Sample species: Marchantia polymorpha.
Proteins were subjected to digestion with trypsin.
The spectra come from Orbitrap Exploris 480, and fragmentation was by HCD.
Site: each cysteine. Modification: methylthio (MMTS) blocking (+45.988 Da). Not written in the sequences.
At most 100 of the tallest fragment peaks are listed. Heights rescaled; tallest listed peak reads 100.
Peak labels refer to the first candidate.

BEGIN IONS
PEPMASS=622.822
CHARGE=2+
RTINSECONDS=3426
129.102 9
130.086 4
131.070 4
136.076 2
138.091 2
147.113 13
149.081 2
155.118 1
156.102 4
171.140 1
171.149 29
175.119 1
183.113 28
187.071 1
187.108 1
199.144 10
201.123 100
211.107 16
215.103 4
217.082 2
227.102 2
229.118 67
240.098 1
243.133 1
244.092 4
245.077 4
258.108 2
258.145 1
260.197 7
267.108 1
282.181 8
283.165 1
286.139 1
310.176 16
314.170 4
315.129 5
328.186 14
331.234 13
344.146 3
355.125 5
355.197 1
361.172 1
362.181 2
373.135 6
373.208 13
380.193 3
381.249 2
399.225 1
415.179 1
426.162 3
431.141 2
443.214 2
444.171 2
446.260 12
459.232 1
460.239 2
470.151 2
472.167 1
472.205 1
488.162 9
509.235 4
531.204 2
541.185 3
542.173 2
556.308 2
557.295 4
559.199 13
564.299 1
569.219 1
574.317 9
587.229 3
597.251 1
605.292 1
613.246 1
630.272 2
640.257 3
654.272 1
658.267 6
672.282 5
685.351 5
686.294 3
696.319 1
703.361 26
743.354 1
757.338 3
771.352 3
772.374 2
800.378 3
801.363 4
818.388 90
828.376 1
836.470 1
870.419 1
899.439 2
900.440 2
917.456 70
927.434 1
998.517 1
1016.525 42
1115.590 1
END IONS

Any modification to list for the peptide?
None.

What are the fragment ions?
129.102 [y1-H2O], 130.086 [y1-NH3], 147.113 [y1], 171.149 [internal VV-CO], 187.071 [internal DA], 187.108 [internal VD-CO], 199.144 [internal VV], 201.123 [a2], 211.107 [b2-H2O], 215.103 [internal VD], 217.082 [internal DE-CO], 229.118 [b2], 240.098 [internal EQ-H2O], 244.092 [internal QD], 245.077 [internal DE], 258.108 [internal EQ], 260.197 [y2], 310.176 [b3-H2O], 314.170 [internal VVD], 315.129 [internal QDA], 328.186 [b3], 331.234 [y3], 344.146 [internal VDE], 355.125 [internal DEQ-H2O], 373.135 [internal DEQ], 443.214 [internal VVDE], 444.171 [internal EQDA], 446.260 [y4], 459.232 [y8^2], 472.205 [internal VDEQ], 488.162 [internal DEQD], 556.308 [y5-H2O], 557.295 [y5-NH3], 574.317 [y5], 685.351 [y6-H2O], 703.361 [y6], 800.378 [y7-H2O], 801.363 [y7-NH3], 818.388 [y7], 899.439 [y8-H2O], 900.440 [y8-H2O M+1], 917.456 [y8], 998.517 [y9-H2O], 1016.525 [y9], 1115.590 [y10]

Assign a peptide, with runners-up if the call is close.
1. EVVVDEQDALK (99%)

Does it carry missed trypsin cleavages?
No missed cleavages.

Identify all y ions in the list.
y1, y2, y3, y4, y5, y6, y7, y8, y9 and y10.

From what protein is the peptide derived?
Uncharacterized protein (Mp_1g01130, A0AAF6AK76), residues 866 to 876; the same sequence is also encoded elsewhere (other genes: 1).

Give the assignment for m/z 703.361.
Assignment for m/z 703.361: y6, i.e. the last 6 residues (EQDALK), charge 1+.